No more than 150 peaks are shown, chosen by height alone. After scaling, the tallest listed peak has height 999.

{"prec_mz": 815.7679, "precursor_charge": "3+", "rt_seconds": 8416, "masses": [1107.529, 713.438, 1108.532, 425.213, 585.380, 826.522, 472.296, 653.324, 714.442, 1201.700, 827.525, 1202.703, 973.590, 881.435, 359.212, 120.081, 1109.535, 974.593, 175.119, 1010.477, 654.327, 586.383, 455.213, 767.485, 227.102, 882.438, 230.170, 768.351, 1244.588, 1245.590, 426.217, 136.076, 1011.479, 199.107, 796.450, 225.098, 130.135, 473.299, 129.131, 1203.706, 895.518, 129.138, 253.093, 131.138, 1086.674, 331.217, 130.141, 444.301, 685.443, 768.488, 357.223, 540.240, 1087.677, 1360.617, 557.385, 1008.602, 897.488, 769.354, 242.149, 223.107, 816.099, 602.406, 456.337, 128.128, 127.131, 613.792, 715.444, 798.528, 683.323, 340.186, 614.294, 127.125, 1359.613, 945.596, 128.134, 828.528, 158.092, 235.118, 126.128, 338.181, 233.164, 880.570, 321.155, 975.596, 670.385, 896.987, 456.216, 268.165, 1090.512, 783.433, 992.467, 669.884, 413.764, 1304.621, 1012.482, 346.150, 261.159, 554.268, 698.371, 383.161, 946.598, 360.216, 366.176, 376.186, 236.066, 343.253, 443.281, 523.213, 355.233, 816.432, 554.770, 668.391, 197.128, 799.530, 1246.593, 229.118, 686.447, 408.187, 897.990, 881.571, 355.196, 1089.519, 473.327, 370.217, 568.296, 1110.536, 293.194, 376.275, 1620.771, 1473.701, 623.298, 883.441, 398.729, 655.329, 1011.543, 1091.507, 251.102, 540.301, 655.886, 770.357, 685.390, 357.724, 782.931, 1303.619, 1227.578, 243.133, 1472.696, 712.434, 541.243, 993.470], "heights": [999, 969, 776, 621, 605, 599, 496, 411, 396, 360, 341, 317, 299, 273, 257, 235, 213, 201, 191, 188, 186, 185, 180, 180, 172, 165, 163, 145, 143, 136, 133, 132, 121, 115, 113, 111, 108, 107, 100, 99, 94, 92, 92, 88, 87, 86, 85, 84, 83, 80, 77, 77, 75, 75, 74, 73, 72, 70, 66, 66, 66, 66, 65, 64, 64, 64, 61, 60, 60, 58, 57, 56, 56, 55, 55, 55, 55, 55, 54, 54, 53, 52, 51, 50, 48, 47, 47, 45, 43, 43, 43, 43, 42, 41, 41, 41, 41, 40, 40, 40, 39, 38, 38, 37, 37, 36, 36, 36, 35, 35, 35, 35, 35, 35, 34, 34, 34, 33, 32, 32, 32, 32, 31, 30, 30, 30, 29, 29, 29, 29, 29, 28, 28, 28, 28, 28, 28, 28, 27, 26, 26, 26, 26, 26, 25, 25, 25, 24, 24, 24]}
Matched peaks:
175.119: y1
338.181: y2
425.213: y3
540.240: y4
653.324: y5
768.351: y6
881.435: y7
1010.477: y8
1107.529: y9
554.268: y9^2
1244.588: y10
1359.613: y11
1472.696: y12
359.212: b1
472.296: b2
585.380: b3
713.438: b4
826.522: b5
973.590: b6
1086.674: b7
1201.700: b8
669.884: b9^2
782.931: b11^2
896.987: b13^2
158.092: y1-NH3
321.155: y2-NH3
408.187: y3-NH3
523.213: y4-NH3
992.467: y8-H2O
1089.519: y9-H2O
1090.512: y9-NH3
613.792: y10-H2O^2
331.217: a1
444.301: a2
557.385: a3
685.443: a4
798.528: a5
945.596: a6
199.107: int PE-CO
223.107: int SY-CO
225.098: int DH-CO
227.102: int PE
229.118: int LD
233.164: int LF-CO
235.118: int HP
242.149: int IQ
243.133: int EL
251.102: int SY
253.093: int DH
261.159: int LF
340.186: int PEL
355.233: int LIQ
366.176: int LDH
376.186: int FLD
455.213: int PELD
568.296: int PELDI
683.323: int PELDID
120.081: imm(F)
136.076: imm(Y)
230.170: tag ion
126.128: reporter ion
127.125: reporter ion
127.131: reporter ion
128.128: reporter ion
128.134: reporter ion
129.131: reporter ion
129.138: reporter ion
130.135: reporter ion
130.141: reporter ion
131.138: reporter ion
360.216: b1 iso1
426.217: y3 iso1
456.216: int PELD iso1
473.299: b2 iso1
541.243: y4 iso1
554.770: y9^2 iso1
586.383: b3 iso1
614.294: y10-H2O^2 iso1
654.327: y5 iso1
655.329: y5 iso2
670.385: b9^2 iso1
686.447: a4 iso1
714.442: b4 iso1
715.444: b4 iso2
769.354: y6 iso1
770.357: y6 iso2
783.433: b11^2 iso1
799.530: a5 iso1
827.525: b5 iso1
828.528: b5 iso2
882.438: y7 iso1
883.441: y7 iso2
897.488: b13^2 iso1
897.990: b13^2 iso2
946.598: a6 iso1
974.593: b6 iso1
975.596: b6 iso2
993.470: y8-H2O iso1
1011.479: y8 iso1
1012.482: y8 iso2
1087.677: b7 iso1
1091.507: y9-NH3 iso1
1108.532: y9 iso1
1109.535: y9 iso2
1110.536: y9 iso3
1202.703: b8 iso1
1203.706: b8 iso2
1245.590: y10 iso1
1246.593: y10 iso2
1360.617: y11 iso1
1473.701: y12 iso1
Sequence: (tmt)-ELIQLFLDHPELDIDSYR
How sure: high, 99%
Formula: C109[13C]4H174N25[15N]O34
Backbone bonds with an ion: 17 of 17
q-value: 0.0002
Protein: Transient receptor potential cation channel protein painless (pain, Q9W0Y6)
Residues: 174-191
Neutral mass: 2444.282 Da

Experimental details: Sample origin: Drosophila melanogaster. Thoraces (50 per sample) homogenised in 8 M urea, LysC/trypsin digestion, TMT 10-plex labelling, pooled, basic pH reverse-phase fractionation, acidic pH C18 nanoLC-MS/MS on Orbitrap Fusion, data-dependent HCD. Sample details: run type: fraction series; strain: w1118; material: thorax (skeletal muscle), male; mixed conditions: age 1 week and 8 weeks; fraction: 1. The proteins had been digested by trypsin. The spectra come from Orbitrap Fusion, and fragmentation was by HCD.